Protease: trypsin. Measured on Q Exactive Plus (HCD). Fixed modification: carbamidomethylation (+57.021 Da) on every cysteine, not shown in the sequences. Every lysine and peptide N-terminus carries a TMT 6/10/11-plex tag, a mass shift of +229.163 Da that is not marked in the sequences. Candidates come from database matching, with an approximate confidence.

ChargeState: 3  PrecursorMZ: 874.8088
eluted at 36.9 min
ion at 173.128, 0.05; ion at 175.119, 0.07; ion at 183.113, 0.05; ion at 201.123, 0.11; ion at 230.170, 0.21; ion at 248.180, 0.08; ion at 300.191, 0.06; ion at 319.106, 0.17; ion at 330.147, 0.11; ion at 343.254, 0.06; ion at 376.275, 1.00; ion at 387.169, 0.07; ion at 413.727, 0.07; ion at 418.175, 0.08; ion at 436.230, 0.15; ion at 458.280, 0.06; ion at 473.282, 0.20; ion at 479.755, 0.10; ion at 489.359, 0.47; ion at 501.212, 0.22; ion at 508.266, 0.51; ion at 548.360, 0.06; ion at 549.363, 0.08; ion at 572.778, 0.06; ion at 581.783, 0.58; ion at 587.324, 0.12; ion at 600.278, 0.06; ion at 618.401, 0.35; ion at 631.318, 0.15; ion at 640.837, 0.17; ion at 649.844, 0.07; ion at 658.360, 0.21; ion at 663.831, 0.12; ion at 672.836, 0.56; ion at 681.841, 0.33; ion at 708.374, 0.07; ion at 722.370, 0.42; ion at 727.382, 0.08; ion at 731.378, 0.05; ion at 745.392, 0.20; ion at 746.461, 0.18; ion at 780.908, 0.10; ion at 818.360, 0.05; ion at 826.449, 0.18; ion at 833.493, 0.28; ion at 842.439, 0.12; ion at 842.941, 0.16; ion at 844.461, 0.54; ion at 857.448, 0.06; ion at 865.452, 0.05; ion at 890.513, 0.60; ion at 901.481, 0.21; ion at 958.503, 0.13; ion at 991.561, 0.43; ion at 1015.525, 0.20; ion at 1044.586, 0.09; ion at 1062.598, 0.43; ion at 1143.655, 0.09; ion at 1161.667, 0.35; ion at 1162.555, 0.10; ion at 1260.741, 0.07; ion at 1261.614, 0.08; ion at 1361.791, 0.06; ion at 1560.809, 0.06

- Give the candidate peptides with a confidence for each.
  EVEASVGGGM(ox)VTVVATGSQEIK (99%)

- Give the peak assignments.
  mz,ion
376.275,y1
890.513,y6
844.461,b6
489.359,y2
991.561,y7
1062.598,y8
618.401,y3
1161.667,y9
833.493,y5
658.360,b4
230.170,cleaved tag
901.481,b7
1015.525,b9
745.392,b5
746.461,y4
826.449,b6-H2O
319.106,GGGM(ox) internal
958.503,b8
587.324,b3
201.123,VT internal
1162.555,b10
1044.586,y8-H2O
1143.655,y9-H2O
727.382,b5-H2O
1260.741,y10
458.280,b2
300.191,VTV internal
1361.791,y11
1560.809,b14
183.113,VT-H2O internal
173.128,VT-CO internal

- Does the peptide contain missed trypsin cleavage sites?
  No missed sites.